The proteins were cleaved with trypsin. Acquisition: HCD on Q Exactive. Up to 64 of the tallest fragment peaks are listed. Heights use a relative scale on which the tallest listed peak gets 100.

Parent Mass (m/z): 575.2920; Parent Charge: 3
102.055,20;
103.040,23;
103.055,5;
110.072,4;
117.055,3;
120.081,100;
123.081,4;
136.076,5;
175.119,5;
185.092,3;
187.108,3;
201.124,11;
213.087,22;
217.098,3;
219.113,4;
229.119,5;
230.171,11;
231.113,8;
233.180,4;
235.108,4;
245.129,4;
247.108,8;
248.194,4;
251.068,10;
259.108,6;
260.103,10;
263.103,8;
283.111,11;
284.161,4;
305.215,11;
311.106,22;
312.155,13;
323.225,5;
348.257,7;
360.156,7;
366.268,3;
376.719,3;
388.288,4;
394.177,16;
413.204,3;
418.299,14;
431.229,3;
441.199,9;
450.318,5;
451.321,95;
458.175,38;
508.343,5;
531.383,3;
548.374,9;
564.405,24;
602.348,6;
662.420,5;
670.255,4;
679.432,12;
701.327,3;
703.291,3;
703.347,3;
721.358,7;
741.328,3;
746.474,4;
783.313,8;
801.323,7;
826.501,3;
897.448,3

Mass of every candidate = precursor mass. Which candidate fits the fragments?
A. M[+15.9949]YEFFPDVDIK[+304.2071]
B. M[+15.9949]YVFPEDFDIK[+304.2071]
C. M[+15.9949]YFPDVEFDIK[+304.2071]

C - M[+15.9949]YFPDVEFDIK[+304.2071]. Matches (b and y ions) = 4 for A, 5 for B and 7 for C.

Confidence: 99%
Labelled peaks:
102.055	immonium E
120.081	immonium F
136.076	immonium Y
185.092	int(PD-CO)
201.124	int(VE-CO)
213.087	int(PD)
229.119	int(VE)
235.108	int(FD-CO)
245.129	int(FP)
247.108	b2-CH4SO+
263.103	int(FD)
283.111	a2+
305.215	tag ion
311.106	b2+
312.155	int(PDV)
360.156	int(FPD)
394.177	b3-CH4SO+
441.199	int(PDVE)
451.321	y1+
458.175	b3+
564.405	y2+
670.255	b5+
679.432	y3+
703.291	int(PDVEFD)
826.501	y4+